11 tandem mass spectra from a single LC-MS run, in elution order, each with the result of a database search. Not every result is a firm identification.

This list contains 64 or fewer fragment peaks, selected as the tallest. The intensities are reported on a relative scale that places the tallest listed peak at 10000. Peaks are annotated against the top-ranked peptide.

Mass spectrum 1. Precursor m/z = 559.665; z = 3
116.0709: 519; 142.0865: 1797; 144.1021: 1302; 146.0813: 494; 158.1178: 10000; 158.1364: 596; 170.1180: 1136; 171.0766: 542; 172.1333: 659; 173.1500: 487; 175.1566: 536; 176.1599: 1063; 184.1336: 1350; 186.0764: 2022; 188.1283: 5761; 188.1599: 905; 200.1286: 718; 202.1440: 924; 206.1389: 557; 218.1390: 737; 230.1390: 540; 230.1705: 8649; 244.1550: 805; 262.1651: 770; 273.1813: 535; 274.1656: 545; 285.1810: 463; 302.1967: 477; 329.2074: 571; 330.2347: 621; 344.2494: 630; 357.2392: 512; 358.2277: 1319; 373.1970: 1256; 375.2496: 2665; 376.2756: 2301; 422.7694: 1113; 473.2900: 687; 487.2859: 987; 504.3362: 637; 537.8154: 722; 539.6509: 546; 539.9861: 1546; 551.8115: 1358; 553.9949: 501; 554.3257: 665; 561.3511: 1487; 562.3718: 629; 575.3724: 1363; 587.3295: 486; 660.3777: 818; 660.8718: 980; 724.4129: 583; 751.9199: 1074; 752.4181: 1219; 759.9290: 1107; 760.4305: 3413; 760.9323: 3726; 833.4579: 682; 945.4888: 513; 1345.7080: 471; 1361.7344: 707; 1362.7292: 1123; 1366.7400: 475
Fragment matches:
  230.1705 whole tag
  376.2756 y1
  575.3724 y3
  551.8115 b5++
  358.2277 b1
  422.7694 b3++
  487.2859 b4++
  660.3777 y7++
  244.1550 y2-NH3++
  833.4579 y5
  554.3257 prec-NH3+++ 13C
  504.3362 y2
  330.2347 a1
  553.9949 prec-NH3+++
  587.3295 b6++
Likeliest peptide: (tmt)-QK(tmt)EEEAQK(tmt) - confident
Bonds covered: 6 of 7
Order not fixed by the main ion series: K2-E3

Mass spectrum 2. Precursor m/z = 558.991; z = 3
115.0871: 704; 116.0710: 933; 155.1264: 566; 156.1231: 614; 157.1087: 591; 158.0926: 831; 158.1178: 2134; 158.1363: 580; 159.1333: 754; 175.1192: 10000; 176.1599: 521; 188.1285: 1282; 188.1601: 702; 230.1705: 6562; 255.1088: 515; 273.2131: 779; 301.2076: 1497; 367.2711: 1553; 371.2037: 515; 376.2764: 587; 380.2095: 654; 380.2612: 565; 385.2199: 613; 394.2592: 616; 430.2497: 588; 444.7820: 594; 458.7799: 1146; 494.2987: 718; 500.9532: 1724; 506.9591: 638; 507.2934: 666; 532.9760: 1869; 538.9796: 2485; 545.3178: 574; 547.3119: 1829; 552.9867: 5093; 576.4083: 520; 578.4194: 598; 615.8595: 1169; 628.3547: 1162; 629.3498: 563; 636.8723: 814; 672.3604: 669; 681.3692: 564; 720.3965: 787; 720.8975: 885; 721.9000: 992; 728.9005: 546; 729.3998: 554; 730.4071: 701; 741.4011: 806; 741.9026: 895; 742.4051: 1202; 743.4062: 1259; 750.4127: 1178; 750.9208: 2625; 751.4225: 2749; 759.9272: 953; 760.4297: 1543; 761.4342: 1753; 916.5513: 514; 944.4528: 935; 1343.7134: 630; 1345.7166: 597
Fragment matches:
  175.1192 y1
  230.1705 whole tag
  552.9867 prec-H2O+++
  751.4225 b9++ 13C
  750.9208 b9++
  301.2076 b1
  628.3547 b7-NH3++
  458.7799 b4++
  158.0926 y1-NH3
  636.8723 b7++
  741.4011 y6-H2O
  273.2131 a1
  494.2987 b5++
  380.2095 y6++
  394.2592 b3++
  385.2199 y3-H2O
  157.1087 y1-H2O
  371.2037 y6-H2O++
  916.5513 b4
Likeliest peptide: (tmt)-AK(tmt)EEAERLDR - confident
Bonds covered: 6 of 9
Order not fixed by the main ion series: K2-E3, E6-R7, L8-D9

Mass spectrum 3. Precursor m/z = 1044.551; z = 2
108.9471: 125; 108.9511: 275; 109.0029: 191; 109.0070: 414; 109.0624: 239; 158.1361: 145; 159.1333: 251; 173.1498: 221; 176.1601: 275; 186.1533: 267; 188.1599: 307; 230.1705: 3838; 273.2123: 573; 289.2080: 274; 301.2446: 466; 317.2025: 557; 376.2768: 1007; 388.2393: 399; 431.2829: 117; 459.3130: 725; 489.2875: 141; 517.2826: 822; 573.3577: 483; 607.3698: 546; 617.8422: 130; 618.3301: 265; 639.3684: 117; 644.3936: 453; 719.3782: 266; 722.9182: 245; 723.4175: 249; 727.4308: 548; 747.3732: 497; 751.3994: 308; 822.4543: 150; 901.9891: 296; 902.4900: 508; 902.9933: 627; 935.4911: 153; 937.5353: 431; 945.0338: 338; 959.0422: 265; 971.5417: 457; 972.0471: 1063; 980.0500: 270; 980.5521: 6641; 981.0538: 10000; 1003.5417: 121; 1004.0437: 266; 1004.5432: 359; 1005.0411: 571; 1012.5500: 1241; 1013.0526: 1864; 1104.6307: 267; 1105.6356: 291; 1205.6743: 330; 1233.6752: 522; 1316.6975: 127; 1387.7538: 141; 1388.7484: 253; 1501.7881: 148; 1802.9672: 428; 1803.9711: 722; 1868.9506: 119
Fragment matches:
  230.1705 whole tag
  1013.0526 prec-CH4SO++ 13C
  1012.5500 prec-CH4SO++
  376.2768 y1
  517.2826 b3
  459.3130 y2-CH4SO
  317.2025 b1
  1233.6752 b7
  747.3732 b5
  573.3577 y3-CH4SO
  644.3936 y4-CH4SO
  388.2393 b2
  1205.6743 a7
  1105.6356 b6 13C
  289.2080 a1
  1104.6307 b6
  719.3782 a5
  618.3301 b4
  1501.7881 b10-CH4SO
  489.2875 a3
  1387.7538 b9-CH4SO
Likeliest peptide: (tmt)-SAETEK(tmt)EM(ox)ANM(ox)K(tmt) - fairly confident
Bonds covered: 8 of 11
Order not fixed by the main ion series: M8-M11

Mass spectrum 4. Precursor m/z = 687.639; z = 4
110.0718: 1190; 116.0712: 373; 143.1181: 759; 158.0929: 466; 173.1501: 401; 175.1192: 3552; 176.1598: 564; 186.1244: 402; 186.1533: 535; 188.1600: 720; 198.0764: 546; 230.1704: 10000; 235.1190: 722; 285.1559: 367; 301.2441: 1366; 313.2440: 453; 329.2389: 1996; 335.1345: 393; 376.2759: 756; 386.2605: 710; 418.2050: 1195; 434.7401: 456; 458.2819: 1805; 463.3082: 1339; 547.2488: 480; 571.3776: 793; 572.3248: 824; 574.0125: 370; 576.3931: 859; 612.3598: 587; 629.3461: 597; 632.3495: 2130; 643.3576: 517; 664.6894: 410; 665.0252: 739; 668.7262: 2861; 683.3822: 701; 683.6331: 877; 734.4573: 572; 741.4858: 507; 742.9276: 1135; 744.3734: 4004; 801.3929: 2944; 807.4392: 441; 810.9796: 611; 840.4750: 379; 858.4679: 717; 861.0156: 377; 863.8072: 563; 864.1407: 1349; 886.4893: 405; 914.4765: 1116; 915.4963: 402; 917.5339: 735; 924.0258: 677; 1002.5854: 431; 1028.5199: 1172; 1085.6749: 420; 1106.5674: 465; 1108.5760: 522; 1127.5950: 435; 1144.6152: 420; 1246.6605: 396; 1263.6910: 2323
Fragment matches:
  230.1704 whole tag
  744.3734 b5
  175.1192 y1
  801.3929 b6
  668.7262 y13+++
  1263.6910 y8
  632.3495 y8++
  329.2389 b1
  458.2819 b2
  301.2441 a1
  418.2050 y3
  1028.5199 b8
  742.9276 b10++
  914.4765 b7
  683.6331 prec-NH3++++ 13C
  572.3248 b3
  571.3776 int(NVK(tmt))
  917.5339 y11++
  683.3822 prec-NH3++++
  810.9796 y9++
  629.3461 b4
  547.2488 y4
  158.0929 y1-NH3
  1127.5950 b9
  1002.5854 y13++
  886.4893 y5-H2O
  1246.6605 y8-NH3
  574.0125 y10+++
  285.1559 int(GIN)
Likeliest peptide: (tmt)-VENGDGINVK(tmt)PVYK(tmt)ENER - tentative; else (tmt)-VENGDGLNVK(tmt)PVYK(tmt)ENER - tentative
The sequence fits with Ile and with Leu.

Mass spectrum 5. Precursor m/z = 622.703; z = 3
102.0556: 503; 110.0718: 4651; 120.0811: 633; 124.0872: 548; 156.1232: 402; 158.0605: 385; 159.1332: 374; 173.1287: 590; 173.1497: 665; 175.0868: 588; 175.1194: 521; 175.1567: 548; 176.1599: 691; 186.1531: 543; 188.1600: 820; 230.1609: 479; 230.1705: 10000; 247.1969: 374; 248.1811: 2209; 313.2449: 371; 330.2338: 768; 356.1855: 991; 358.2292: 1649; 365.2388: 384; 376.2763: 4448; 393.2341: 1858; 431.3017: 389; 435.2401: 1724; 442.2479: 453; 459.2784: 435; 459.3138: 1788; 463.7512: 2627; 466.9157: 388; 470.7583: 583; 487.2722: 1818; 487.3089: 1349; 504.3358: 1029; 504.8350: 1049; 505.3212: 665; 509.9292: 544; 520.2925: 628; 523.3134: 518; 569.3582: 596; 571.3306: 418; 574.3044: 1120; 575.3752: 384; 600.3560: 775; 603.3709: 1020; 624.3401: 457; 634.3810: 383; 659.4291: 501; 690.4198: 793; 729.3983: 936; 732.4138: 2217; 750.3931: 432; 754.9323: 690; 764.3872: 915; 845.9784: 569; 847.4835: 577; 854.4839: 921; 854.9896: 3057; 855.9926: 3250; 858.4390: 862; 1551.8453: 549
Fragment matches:
  230.1705 whole tag
  376.2763 y1
  487.2722 b2
  358.2292 b1
  487.3089 y2-NH3
  504.8350 y4++
  504.3358 y2
  729.3983 b4
  858.4390 b5
  690.4198 y7++
  600.3560 b3
  330.2338 a1
  120.0811 imm(F)
  569.3582 y5++
  102.0556 imm(E)
  459.2784 a2
  431.3017 y3++
  634.3810 int(EFK(tmt))
Likeliest peptide: (tmt)-QELEEFK(tmt)QK(tmt) - confident
Bonds covered: 8 of 8
Order not fixed by the main ion series: none

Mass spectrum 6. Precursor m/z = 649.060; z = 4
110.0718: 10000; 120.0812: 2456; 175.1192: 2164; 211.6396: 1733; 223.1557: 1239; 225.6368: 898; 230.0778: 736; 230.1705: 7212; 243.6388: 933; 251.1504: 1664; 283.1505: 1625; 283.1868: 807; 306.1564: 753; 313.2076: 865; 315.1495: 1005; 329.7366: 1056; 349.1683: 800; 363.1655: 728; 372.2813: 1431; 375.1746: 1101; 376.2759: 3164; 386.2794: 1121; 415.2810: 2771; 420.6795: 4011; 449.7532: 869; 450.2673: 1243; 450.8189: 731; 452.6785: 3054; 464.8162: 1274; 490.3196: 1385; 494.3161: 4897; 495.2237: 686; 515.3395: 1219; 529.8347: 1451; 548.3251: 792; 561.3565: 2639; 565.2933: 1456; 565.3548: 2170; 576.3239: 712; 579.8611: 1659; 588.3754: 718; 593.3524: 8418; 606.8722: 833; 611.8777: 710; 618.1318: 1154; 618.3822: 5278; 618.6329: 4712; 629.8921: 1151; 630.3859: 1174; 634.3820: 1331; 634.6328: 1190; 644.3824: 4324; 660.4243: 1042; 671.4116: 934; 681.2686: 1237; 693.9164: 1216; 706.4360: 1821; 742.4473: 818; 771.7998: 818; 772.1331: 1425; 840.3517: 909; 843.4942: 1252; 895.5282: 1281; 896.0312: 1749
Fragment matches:
  110.0718 imm(H)
  593.3524 y5
  230.1705 whole tag
  452.6785 b5++
  120.0812 imm(F)
  175.1192 y1
  706.4360 y6
  565.2933 b3-CH4SO
  843.4942 y7
  450.2673 b2-CH4SO
  681.2686 b9++
  315.1495 b3++
  840.3517 b5-CH4SO
  306.1564 int(PAH)
  576.3239 y5-NH3
Likeliest peptide: (tmt)-M(ox)HDC(cam)DINDDEFLHLPAHLR - fairly confident
Bonds covered: 7 of 18
Order not fixed by the main ion series: M1-D3, C4-D5, I6-D9, E10-L12, P15-L18

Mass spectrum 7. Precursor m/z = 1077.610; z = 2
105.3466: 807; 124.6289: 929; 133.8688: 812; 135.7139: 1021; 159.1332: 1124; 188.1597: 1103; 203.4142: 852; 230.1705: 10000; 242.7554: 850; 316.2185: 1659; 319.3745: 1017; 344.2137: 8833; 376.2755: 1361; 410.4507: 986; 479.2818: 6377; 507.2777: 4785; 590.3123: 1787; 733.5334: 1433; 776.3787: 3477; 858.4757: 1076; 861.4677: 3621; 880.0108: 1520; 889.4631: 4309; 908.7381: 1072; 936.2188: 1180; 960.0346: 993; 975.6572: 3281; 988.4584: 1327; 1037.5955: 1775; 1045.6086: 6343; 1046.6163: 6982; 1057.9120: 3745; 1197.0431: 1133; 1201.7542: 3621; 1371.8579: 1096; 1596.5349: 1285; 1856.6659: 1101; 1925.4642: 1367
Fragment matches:
  230.1705 whole tag
  344.2137 b1
  479.2818 a2
  1045.6086 prec-CH4SO++
  507.2777 b2
  889.4631 b6-CH4SO
  1201.7542 y6
  776.3787 b5-CH4SO
  975.6572 y4
  590.3123 b3-CH4SO
  316.2185 a1
  733.5334 y2
  376.2755 y1
  1371.8579 y8
Likeliest peptide: (tmt)-NYM(ox)EGLPELEK(tmt)K(tmt) - confident
Bonds covered: 7 of 11
Order not fixed by the main ion series: M3-E4, G5-L6, P7-E8, L9-E10

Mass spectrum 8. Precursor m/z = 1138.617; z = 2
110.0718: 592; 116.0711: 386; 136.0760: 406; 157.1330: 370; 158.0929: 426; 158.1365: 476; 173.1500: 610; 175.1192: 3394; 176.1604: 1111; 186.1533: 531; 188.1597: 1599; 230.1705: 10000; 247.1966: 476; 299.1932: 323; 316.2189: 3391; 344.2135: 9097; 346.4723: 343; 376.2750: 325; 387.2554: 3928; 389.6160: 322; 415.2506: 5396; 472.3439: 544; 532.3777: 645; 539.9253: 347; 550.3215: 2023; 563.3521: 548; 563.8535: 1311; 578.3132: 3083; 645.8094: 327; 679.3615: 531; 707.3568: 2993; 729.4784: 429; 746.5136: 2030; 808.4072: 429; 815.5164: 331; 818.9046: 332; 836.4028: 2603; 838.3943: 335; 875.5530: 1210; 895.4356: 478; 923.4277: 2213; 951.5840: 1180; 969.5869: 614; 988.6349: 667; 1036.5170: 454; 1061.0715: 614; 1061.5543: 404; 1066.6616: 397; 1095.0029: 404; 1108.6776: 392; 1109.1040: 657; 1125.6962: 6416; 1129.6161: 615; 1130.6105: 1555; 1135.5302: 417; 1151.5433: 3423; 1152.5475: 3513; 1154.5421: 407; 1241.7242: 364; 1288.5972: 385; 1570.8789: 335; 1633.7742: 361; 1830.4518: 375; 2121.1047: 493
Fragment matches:
  230.1705 whole tag
  344.2135 b1
  1125.6962 y7
  415.2506 b2
  387.2554 a2
  1152.5475 b8 13C
  1151.5433 b8
  175.1192 y1
  316.2189 a1
  578.3132 b3
  707.3568 b4
  836.4028 b5
  923.4277 b6
  746.5136 y4
  550.3215 a3
  875.5530 y5
  988.6349 y6
  532.3777 y2
  1129.6161 prec-H2O++
  110.0718 imm(H)
  563.3521 y7++
  679.3615 a4
  895.4356 a6
  1036.5170 b7
  729.4784 y4-NH3
  808.4072 a5
  158.0929 y1-NH3
  136.0760 imm(Y)
  1108.6776 y7-NH3
  1288.5972 b9
Likeliest peptide: (tmt)-NAYEESLDHLETLK(tmt)R - confident
Bonds covered: 13 of 14
Order not fixed by the main ion series: T12-L13

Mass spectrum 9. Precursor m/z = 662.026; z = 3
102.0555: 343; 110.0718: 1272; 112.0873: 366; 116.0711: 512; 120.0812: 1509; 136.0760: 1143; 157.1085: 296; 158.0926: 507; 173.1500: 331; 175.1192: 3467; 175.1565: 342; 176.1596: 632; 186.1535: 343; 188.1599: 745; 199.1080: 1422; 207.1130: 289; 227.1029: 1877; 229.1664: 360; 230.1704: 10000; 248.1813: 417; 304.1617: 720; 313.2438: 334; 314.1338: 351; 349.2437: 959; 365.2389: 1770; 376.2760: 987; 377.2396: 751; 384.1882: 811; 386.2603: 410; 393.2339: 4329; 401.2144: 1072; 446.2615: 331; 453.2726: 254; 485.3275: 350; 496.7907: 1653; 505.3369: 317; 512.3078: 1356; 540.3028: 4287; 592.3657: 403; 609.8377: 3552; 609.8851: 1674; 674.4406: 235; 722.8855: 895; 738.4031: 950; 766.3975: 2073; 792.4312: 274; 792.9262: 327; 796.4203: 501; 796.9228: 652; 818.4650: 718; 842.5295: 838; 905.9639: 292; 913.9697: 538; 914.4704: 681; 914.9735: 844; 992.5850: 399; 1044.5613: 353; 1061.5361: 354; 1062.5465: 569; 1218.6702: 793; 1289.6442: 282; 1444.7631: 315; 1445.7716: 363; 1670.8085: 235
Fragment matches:
  230.1704 whole tag
  393.2339 b1
  540.3028 b2
  609.8377 y8++
  175.1192 y1
  766.3975 b4
  227.1029 int(PE)
  365.2389 a1
  496.7907 y6++
  120.0812 imm(F)
  199.1080 int(PE-CO)
  512.3078 a2
  136.0760 imm(Y)
  401.2144 y3
  738.4031 a4
  722.8855 y10++
  384.1882 y3-NH3
  1218.6702 y8
  304.1617 y2
  818.4650 int(PESFK(tmt))
  796.9228 y11++ 13C
  158.0926 y1-NH3
  796.4203 y11++
  592.3657 int(SFK(tmt))
  112.0873 imm(R-NH3)
  1445.7716 y10 13C
  314.1338 int(PES)
  102.0555 imm(E)
  792.9262 b9++ 13C
  505.3369 int(FK(tmt))
  1444.7631 y10
  157.1085 y1-H2O
  792.4312 b9++
  453.2726 y5++
Likeliest peptide: (tmt)-YFPEPESFK(tmt)PER - confident
Bonds covered: 8 of 11
Order not fixed by the main ion series: P3-E4, P5-E6, F8-K9

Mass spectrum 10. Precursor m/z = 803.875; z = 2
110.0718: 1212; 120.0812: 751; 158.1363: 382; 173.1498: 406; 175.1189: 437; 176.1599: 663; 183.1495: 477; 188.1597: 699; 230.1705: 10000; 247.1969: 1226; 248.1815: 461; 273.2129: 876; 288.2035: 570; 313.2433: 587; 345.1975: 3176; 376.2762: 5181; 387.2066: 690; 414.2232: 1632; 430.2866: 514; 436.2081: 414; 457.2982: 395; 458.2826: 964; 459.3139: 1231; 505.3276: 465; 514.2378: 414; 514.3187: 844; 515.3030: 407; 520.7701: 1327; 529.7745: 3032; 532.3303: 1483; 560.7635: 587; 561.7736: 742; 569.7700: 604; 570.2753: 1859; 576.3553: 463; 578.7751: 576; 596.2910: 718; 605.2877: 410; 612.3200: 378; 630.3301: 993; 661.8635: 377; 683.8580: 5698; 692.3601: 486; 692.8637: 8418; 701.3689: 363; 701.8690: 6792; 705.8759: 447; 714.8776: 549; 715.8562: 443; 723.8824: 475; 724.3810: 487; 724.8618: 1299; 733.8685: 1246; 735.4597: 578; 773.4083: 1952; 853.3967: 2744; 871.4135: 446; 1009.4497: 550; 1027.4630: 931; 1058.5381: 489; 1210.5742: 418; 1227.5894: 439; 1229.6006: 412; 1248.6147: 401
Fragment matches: no ion series assigned
Likeliest peptide: no confident match

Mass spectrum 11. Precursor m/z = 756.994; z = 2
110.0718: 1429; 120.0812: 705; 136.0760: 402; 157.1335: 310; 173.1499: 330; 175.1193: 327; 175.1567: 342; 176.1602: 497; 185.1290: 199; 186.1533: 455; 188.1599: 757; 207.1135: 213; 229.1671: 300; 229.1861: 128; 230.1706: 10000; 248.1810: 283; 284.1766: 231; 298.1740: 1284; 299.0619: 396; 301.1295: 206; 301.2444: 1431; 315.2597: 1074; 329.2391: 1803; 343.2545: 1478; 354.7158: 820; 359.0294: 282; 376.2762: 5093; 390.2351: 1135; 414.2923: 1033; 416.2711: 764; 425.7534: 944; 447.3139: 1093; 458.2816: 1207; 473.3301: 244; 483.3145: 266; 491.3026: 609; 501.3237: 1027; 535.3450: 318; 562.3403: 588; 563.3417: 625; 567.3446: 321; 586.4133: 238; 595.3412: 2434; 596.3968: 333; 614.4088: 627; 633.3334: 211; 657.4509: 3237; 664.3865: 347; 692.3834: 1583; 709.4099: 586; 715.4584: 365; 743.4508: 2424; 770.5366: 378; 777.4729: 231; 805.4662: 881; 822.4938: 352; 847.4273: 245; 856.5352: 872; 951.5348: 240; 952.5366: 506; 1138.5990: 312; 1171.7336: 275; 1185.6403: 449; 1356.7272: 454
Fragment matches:
  230.1706 whole tag
  376.2762 y1
  657.4509 y4
  743.4508 b5
  343.2545 b1
  447.3139 y2
  315.2597 a1
  414.2923 b2
  501.3237 b3
  856.5352 b6
  614.4088 b4
  770.5366 y5
  715.4584 a5
  596.3968 b4-H2O
  483.3145 b3-H2O
  473.3301 a3
  586.4133 a4
Likeliest peptide: (tmt)-IASLEIPLAK(tmt) - confident
Bonds covered: 8 of 9
Order not fixed by the main ion series: P7-L8
Another precursor seems to contribute: (tmt)-VSFELFADK(tmt) (2+), giving b2 416.2711, y2 491.3026, y3 562.3403, b3 563.3417, b4 692.3834, y4 709.4099, b5 805.4662, y5 822.4938, y6 951.5348, b6 952.5366, b8 1138.5990, y8 1185.6403

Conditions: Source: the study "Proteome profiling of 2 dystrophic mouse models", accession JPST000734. Sample organism: Mus musculus. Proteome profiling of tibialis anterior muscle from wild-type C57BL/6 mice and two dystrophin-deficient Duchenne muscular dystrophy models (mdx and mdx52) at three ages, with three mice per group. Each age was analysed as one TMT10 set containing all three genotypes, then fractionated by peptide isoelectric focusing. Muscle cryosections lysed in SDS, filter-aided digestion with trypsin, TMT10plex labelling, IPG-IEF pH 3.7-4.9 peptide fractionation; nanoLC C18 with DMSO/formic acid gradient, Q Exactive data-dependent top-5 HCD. Experimental condition: strain: C57BL/6 background; material: tibialis anterior muscle; health: mixed: healthy and Duchenne muscular dystrophy models; time: 16 weeks of age; multiplexed genotypes: wild type, mdx, mdx52 (3 mice each); fraction: IEF fraction 72. Proteolytic enzyme: trypsin. Instrument: Q Exactive, HCD.